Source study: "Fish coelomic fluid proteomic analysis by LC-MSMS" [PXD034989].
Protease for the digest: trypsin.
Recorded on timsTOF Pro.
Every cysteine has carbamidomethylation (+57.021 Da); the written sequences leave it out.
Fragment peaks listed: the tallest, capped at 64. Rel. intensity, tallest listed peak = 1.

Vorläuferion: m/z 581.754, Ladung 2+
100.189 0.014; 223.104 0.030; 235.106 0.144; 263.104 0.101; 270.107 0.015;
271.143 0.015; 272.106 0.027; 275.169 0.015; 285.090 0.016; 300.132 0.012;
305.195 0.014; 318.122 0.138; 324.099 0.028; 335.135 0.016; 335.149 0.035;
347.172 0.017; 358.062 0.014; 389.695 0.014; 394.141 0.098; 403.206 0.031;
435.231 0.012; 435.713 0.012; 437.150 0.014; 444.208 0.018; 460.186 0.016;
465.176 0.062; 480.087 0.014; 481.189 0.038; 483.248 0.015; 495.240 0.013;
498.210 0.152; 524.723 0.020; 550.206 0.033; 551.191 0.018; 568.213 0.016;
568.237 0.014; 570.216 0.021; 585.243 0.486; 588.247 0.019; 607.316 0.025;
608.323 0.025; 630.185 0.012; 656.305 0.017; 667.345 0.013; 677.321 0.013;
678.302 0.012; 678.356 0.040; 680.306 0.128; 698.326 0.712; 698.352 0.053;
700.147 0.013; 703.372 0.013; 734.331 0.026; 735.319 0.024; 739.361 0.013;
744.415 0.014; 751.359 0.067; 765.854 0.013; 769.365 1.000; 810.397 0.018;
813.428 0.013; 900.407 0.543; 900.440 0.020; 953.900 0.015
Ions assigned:
- y6, 769.37
- y5, 698.33
- y7, 900.41
- y4, 585.24
- y3, 498.21
- a2, 235.11
- y2-NH3, 318.12
- b2, 263.10
- b3, 394.14
- y6-H2O, 751.36
- b4, 465.18
- y3-NH3, 481.19
- y2, 335.15
- int YC, 324.10
- y4-NH3, 568.21
Ranking:
1. DFMALSYCR, 99%
Chemical formula: C50H75N13O15S2
Calculated mass: 1161.4947 Da
Intensity explained: 78%
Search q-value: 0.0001
Neutral mass: 1161.493 Da